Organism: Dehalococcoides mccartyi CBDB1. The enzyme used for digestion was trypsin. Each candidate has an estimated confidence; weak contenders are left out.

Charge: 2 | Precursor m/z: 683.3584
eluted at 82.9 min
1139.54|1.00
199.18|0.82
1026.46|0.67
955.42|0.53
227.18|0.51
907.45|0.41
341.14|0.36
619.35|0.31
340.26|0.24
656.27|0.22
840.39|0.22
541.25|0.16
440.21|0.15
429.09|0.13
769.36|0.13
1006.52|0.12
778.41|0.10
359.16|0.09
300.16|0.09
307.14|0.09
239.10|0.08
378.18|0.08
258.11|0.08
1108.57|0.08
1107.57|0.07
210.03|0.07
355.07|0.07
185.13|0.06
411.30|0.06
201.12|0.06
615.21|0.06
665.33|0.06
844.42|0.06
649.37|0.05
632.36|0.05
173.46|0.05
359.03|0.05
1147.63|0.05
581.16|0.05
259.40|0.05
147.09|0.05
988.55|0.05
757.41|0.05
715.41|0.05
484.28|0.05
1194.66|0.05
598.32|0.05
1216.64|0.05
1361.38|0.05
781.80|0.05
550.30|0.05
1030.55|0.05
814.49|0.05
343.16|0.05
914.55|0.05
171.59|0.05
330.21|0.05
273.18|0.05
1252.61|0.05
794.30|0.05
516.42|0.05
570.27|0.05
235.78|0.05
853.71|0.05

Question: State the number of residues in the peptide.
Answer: Residues: 12.

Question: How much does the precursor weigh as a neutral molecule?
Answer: 1364.702 Da. Working: subtract the proton mass 1.00728 from the m/z, then multiply by 2.

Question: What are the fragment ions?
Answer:
- y10, 1139.54
- a2, 199.18
- y9, 1026.46
- y8, 955.42
- b2, 227.18
- b3, 340.26
- y5, 656.27
- y7, 840.39
- y4, 541.25
- y6, 769.36
- internal LAD, 300.16
- y2, 307.14
- y3, 378.18
- internal ADA, 258.11
- internal LA, 185.13
- b4, 411.30
- y11, 1252.61
- y10(2+), 570.27

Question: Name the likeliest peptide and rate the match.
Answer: LILADALDYAC(+57.02)K
P(correct): 99%